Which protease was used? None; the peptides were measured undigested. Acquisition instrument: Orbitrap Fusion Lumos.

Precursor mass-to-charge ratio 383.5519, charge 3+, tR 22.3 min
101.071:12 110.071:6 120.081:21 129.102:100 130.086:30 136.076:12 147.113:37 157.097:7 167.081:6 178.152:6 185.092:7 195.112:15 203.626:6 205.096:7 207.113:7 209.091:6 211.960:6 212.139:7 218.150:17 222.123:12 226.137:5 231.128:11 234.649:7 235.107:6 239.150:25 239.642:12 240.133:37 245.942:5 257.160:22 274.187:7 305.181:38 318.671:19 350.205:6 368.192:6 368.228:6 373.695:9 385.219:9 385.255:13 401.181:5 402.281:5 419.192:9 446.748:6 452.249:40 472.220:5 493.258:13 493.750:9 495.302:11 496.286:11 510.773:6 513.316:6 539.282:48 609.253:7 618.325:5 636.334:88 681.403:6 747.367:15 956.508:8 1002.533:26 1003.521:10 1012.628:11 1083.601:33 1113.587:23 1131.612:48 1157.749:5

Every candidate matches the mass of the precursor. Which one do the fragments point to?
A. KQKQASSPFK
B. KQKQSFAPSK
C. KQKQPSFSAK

Option C. b and y ions matched to peaks: 9 for A, 9 for B and 13 for C.

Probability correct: 99%
Fragment assignments:
* 101.07 = immonium Q
* 120.08 = b_2-H2O(2+)
* 129.10 = y_1-H2O
* 130.09 = y_1-NH3
* 147.11 = y_1
* 157.10 = int. PS-CO
* 167.08 = int. PS-H2O
* 185.09 = int. PS
* 207.11 = int. SF-CO
* 218.15 = y_2
* 235.11 = int. SF
* 239.15 = b_2-H2O
* 240.13 = b_2-NH3
* 257.16 = b_2
* 305.18 = y_3
* 318.67 = y_6(2+)
* 368.23 = b_3-NH3
* 373.70 = y_7-H2O(2+)
* 385.22 = int. QKQ
* 385.26 = b_3
* 419.19 = int. PSFS
* 446.75 = y_8(2+)
* 452.25 = y_4
* 493.26 = b_9-NH3(2+)
* 495.30 = b_4-H2O
* 496.29 = b_4-NH3
* 510.77 = y_9(2+)
* 513.32 = b_4
* 539.28 = y_5
* 618.33 = y_6-H2O
* 636.33 = y_6
* 747.37 = y_7-NH3
* 1002.53 = b_9
* 1003.52 = y_9-NH3